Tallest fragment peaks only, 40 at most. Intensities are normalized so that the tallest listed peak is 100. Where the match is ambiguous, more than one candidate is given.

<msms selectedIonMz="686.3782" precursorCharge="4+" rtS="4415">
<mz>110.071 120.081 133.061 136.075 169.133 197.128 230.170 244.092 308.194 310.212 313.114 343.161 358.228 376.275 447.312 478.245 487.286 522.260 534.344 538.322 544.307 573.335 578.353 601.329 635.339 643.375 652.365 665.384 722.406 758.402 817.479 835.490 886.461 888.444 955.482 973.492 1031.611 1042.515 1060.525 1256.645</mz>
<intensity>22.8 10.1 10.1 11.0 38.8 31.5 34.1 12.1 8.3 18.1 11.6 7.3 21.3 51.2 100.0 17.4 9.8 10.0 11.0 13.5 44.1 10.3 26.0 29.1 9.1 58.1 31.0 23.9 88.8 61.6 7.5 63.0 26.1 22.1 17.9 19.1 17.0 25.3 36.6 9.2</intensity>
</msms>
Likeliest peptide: (tmt)-QWVDQSSPVLLDNPVLGSMAK(tmt) [near certain, 99%]
Modified residues: a TMT 6/10/11-plex tag on the N-terminus and a TMT 6/10/11-plex tag on K21 | Elemental formula: C117[13C]8H202N28[15N]2O36S | Monoisotopic mass: 2741.4828 Da | Backbone bonds with an ion: 16 of 20 | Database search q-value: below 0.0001 | Protein: Estradiol 17 beta-dehydrogenase 5 (Akr1c6, P70694) | Species: Mus musculus | Order not fixed by the main ion series: P8-V9, L10-D12, P14-V15
Annotated peaks:
y1 +K(tmt): 376.275
y2 +A: 447.312
y3 +M: 578.353
y4 +S: 665.384
y5 +G: 722.406
y6 +L: 835.490
y8 +PV: 1031.611
y9(2+) +N: 573.335
b1 +(tmt)-Q: 358.228
b2 +W: 544.307
b3 +V: 643.375
b4 +D: 758.402
b5 +Q: 886.461
b6 +S: 973.492
b7 +S: 1060.525
b9 +PV: 1256.645
y6-H2O: 817.479
b6-H2O: 955.482
b7-H2O: 1042.515
int PV-CO: 169.133
int PV: 197.128
int DQ: 244.092
int PVL: 310.212
int VDQ: 343.161
int PVLLD: 538.322
int PVLLDN: 652.365
intact tag: 230.170

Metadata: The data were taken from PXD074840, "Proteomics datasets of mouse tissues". Sample origin: Mus musculus. Experimental condition: strain: C57BL/6N; sex: male and female mixed in TMT set. enzyme=trypsin. Spectra were recorded on Orbitrap Exploris 240 using HCD fragmentation.